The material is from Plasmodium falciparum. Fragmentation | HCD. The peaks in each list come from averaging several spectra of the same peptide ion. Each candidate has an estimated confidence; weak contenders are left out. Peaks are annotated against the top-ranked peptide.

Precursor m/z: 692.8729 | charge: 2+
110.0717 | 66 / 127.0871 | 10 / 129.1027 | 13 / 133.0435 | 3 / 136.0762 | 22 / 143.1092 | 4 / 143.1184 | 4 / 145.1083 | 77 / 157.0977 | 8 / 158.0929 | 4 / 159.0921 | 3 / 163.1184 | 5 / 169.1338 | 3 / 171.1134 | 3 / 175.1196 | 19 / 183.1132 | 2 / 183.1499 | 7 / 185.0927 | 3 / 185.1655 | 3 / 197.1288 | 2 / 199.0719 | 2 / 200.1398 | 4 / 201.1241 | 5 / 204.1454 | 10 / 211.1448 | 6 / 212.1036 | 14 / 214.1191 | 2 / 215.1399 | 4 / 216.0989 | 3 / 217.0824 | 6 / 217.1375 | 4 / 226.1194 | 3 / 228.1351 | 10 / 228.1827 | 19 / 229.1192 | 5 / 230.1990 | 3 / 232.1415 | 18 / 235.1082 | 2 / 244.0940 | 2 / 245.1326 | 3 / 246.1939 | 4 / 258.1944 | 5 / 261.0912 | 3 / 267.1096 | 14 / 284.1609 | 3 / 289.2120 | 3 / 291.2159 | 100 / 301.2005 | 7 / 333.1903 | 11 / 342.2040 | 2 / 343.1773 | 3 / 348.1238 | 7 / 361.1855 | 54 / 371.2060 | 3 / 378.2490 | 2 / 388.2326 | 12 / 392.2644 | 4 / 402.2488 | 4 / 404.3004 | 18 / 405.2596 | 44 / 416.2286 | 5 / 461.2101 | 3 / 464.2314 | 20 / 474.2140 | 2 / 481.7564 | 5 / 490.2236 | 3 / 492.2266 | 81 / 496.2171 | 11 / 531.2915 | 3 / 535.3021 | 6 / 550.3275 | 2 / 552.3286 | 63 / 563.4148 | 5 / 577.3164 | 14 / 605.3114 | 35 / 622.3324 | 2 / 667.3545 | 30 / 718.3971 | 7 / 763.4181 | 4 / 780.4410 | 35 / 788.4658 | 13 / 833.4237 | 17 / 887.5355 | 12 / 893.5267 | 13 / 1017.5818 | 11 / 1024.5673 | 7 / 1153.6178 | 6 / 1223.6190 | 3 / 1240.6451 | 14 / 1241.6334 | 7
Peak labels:
145.1083  intact tag
201.1241  int(LD-CO)
204.1454  a1
217.1375  int(MI-CO)
229.1192  int(LD)
232.1415  b1
245.1326  int(MI)
261.0912  int(EM)
291.2159  y1
333.1903  a2
342.2040  int(ILD)
343.1773  b2-H2O
361.1855  b2
388.2326  y2-NH3
405.2596  y2
464.2314  a3
474.2140  b3-H2O
492.2266  b3
535.3021  y3-NH3
552.3286  y3
577.3164  a4
605.3114  b4
667.3545  y4
718.3971  b5
763.4181  y5-NH3
780.4410  y5
833.4237  b6
893.5267  y6
1024.5673  y7
1153.6178  y8
Peptide call: [iTRAQ4plex]-SEMILDFNK[iTRAQ4plex]
How sure: 99%
Modified residues: an iTRAQ 4-plex tag on the N-terminus and an iTRAQ 4-plex tag on K9
Calculated monoisotopic mass: 1383.7312 Da
Share of listed intensity explained: 61%
Cleavages seen: 8 of 8
Order taken from the database: none